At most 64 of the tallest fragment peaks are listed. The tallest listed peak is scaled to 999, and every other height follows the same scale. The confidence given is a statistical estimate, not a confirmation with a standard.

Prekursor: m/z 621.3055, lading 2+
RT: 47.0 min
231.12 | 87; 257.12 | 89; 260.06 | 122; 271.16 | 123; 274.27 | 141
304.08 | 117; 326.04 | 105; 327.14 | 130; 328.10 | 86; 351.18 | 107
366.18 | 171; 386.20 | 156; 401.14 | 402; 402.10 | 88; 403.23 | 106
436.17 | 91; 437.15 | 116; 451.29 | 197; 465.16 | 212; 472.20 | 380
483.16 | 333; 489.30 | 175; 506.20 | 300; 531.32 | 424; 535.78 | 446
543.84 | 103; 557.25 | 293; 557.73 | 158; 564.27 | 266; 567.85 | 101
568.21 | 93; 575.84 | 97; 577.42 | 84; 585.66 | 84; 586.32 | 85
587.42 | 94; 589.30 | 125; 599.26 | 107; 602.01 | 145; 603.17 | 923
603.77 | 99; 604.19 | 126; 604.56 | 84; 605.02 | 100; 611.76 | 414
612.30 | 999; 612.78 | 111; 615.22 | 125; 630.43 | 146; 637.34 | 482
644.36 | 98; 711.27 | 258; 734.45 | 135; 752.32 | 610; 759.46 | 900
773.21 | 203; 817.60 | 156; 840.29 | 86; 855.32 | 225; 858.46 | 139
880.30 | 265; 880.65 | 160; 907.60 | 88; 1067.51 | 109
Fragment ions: y2 at 274.27; y3 at 403.23; y4 at 531.32; y5 at 630.43; y6 at 759.46; y7 at 858.46; y9^2 at 535.78; y10^2 at 564.27; b6 at 483.16; b8 at 711.27; b11 at 1067.51; y3-17 at 386.20; b5-18 at 366.18; b6-18 at 465.16
Proposed peptide: GGGPDVEVQEVR [99%]
Modifications: none; Elemental formula: C51H84N16O20; Monoisotopic mass: 1240.6048 Da; Precursor error: -6.7 ppm; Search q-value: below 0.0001; Protein: Uncharacterized protein (AB1Y20_000524, A0AB34K5K9); Precursor neutral mass: 1240.596 Da

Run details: organism=Prymnesium parvum. Sample conditions: strain: 12B1; material: lyophilized cell pellet; extract: tryptic peptides (urea/SDS lysate). Proteins were digested with trypsin. MS/MS on Orbitrap Fusion, fragmentation by CID. Expect fragment mass errors of up to 0.5 m/z.